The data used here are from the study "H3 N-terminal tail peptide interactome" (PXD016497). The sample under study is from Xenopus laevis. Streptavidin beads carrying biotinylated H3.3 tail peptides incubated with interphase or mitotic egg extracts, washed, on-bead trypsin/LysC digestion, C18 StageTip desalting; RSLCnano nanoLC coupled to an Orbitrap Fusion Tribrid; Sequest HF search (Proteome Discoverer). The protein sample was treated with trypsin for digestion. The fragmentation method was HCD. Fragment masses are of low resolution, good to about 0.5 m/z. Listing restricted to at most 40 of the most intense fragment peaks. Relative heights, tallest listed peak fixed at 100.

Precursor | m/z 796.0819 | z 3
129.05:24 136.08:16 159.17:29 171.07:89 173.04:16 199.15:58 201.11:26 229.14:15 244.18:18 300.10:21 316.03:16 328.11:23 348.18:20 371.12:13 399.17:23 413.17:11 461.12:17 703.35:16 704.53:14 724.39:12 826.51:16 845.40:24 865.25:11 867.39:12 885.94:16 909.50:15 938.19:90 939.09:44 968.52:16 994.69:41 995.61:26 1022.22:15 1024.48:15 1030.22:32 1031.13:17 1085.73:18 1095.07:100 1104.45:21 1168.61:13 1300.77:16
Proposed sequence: VVEALGEELFMEAHKEILNSK
Estimated probability: 99%
Not ruled out: -
Modified residues: none; Molecular formula: C106H172N26O34S; Calculated monoisotopic mass: 2385.2250 Da; Precursor mass error: -0.5 ppm; Bond coverage: 11 of 20; Observed mass: 2385.224 Da; Order not fixed by the main ion series: E8-M11, E12-A13, H14-K15, E16-I17, N19-K21
Assignments:
- y3, 348.18
- y4, 461.12
- y6, 703.35
- y8, 968.52
- y10, 1168.61
- y14++, 845.40
- y15++, 909.50
- y16++, 938.19
- y17++, 994.69
- y18++, 1030.22
- b2, 199.15
- b3, 328.11
- b4, 399.17
- y1-H2O, 129.05
- y19-H2O++, 1085.73
- a2, 171.07
- a3, 300.10